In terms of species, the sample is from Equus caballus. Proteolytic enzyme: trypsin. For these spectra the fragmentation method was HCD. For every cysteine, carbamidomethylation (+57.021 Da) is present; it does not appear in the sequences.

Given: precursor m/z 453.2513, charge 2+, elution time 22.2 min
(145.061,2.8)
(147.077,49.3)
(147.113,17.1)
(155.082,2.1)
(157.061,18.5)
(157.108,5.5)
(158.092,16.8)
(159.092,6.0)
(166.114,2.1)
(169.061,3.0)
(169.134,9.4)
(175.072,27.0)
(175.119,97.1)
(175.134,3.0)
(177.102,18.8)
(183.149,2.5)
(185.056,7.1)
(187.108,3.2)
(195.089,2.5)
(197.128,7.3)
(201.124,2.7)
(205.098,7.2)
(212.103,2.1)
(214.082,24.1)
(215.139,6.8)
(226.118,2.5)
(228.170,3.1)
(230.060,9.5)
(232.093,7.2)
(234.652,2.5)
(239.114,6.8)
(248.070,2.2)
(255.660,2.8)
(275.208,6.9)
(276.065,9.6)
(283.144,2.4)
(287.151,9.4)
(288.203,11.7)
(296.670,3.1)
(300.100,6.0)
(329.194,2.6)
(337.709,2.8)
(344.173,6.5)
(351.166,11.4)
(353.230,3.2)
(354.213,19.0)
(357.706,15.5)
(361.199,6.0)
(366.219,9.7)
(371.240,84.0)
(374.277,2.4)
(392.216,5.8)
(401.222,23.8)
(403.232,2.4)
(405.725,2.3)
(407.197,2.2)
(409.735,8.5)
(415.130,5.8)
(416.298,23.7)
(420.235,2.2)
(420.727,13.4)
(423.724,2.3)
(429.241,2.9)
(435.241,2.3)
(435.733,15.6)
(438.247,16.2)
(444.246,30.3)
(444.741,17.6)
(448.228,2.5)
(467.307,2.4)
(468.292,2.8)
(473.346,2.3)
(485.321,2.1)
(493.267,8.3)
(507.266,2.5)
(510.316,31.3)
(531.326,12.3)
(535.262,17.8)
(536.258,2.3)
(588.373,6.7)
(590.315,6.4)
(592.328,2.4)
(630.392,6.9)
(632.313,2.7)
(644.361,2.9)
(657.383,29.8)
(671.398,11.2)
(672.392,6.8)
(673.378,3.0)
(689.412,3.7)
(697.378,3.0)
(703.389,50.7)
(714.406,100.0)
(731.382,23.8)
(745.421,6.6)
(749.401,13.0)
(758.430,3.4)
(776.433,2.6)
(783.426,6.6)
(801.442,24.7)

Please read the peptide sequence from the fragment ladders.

Neutral precursor mass: 904.488 Da, from m/z 453.2513 at charge 2+.

We read the b series from the N-terminus, starting from a proton (1.007):
b2 175.072: +174.065 = tentatively S + S
b3 232.093: +57.021 = G
b5 535.262: +303.169 = a gap that may be F + R (this step gives no order)
b6 632.313: +97.051 = P
b7 731.382: +99.069 = V
(MH+ - H2O) less the final b ion: 156.10 = R

Result: <174.065>G<303.169>PVR, incomplete where a mass is shown.

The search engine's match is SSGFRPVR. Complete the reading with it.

The gap of 174.065 is SS, calculated 174.064.
The gap of 303.169 is FR, calculated 303.170.
Whole peptide: calculated 904.488 Da, measured 904.488.

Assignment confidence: firm, 99%
Fragment annotation: 145.061 internal SG, 147.077 a2, 157.061 b2-H2O, 157.108 y1-H2O, 158.092 y1-NH3, 169.134 internal PV-CO, 175.072 b2, 175.119 y1, 177.102 internal GF-CO, 197.128 internal PV, 205.098 internal GF, 214.082 b3-H2O, 232.093 b3, 255.660 y4-NH3++, 329.194 y5-NH3++, 337.709 y5++, 353.230 y3-H2O, 354.213 y3-NH3, 357.706 y6-NH3++, 361.199 internal GFR, 366.219 y6++, 371.240 y3, 401.222 y7-NH3++, 409.735 y7++, 444.246 prec-H2O++, 444.741 prec-NH3++, 448.228 internal SGFR, 507.266 a5, 510.316 y4-NH3, 535.262 b5, 632.313 b6, 657.383 y5-NH3, 703.389 a7, 714.406 y6-NH3, 731.382 b7, 801.442 y7-NH3